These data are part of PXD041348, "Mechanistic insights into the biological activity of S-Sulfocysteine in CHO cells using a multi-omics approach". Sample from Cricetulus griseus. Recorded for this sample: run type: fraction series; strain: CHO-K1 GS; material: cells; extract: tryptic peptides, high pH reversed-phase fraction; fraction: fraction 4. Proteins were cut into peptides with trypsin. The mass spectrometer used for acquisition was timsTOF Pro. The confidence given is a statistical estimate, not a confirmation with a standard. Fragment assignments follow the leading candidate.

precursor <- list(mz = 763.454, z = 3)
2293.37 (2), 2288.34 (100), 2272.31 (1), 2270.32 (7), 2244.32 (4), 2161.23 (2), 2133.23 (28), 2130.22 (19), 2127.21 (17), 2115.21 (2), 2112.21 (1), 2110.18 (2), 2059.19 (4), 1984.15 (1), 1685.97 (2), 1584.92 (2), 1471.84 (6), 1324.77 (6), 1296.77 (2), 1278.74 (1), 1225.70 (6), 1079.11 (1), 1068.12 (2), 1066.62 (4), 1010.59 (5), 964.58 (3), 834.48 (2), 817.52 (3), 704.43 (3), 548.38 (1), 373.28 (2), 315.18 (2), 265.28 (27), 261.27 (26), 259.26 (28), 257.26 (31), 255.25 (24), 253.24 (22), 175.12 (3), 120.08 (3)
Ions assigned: 175.12 = y1 | 704.43 = y6 | 817.52 = y7 | 964.58 = y8 | 1278.74 = y11 | 1225.70 = b6 | 1324.77 = b7 | 1471.84 = b8 | 1584.92 = b9 | 1685.97 = b10 | 834.48 = b10-H2O^2 | 1296.77 = a7 | 2288.34 = p | 120.08 = imm F
Likeliest peptide: (+304.21)-K(+304.21)GTDTNVFITILTTR
P(correct): 90%
Elemental formula: C90[13C]14H176N22[15N]4O30
Precursor neutral mass: 2287.340 Da
Order not fixed by the main ion series: K1-D4, T5-N6, I11-T14